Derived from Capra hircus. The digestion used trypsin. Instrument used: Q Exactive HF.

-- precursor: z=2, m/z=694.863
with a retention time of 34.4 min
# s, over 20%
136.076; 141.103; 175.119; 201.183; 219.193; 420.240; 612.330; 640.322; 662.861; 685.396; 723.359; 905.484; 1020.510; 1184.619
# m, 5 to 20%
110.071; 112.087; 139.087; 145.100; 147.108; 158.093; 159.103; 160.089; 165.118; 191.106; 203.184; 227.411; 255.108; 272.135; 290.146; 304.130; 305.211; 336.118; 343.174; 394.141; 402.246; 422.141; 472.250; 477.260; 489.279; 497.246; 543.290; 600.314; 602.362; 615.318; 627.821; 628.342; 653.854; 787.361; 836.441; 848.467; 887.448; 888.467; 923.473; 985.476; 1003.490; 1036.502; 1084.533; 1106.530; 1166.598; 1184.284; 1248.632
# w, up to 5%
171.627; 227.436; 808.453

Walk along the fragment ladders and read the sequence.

For precursor m/z 694.863 and charge 2+: neutral mass 1387.711 Da.

y ions read from the C-terminal end; the starting point is water plus a proton (19.018):
y1 175.119: +156.101 = R
y3 402.246: +227.127 = tentatively A + R, or L/I + N, or Q + V, order unknown
y4 489.279: +87.033 = S
y5 602.362: +113.083 = L/I
Difference between MH+ and the last y ion: 786.36 = residues left unassigned

Reading from the N-terminal end, the b series starts at a proton (1.007):
b1 420.240: +419.233 = D with the terminal +304.21
b2 477.260: +57.020 = G
b3 640.322: +163.062 = Y
b4 787.361: +147.039 = M(+15.99)

That gives (+304.21)-DGYM(+15.99)LS[gap 227.127]R; these steps do not settle the rest. Read L as L or I.

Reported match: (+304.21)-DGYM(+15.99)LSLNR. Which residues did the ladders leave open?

The gap of 227.127 is LN, calculated 227.127.
The peptide's calculated mass is 1387.707 Da.

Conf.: 0.99
Peak annotations: 905.484 = y8-CH4SO+ | 662.861 = precursor-CH4SO++ | 420.240 = b1+ | 175.119 = y1+ | 612.330 = a3+ | 640.322 = b3+ | 723.359 = b4-CH4SO+ | 685.396 = y6-CH4SO+ | 136.076 = Imm-Y | 272.135 = y2-NH3+ | 477.260 = b2+ | 489.279 = y4+ | 112.087 = Imm-R-NH3 | 158.093 = y1-NH3+ | 923.473 = b6-CH4SO+ | 602.362 = y5+ | 787.361 = b4+ | 848.467 = y7-CH4SO+ | 836.441 = b5-CH4SO+ | 402.246 = y3+ | 472.250 = y4-NH3+ | 305.211 = intact tag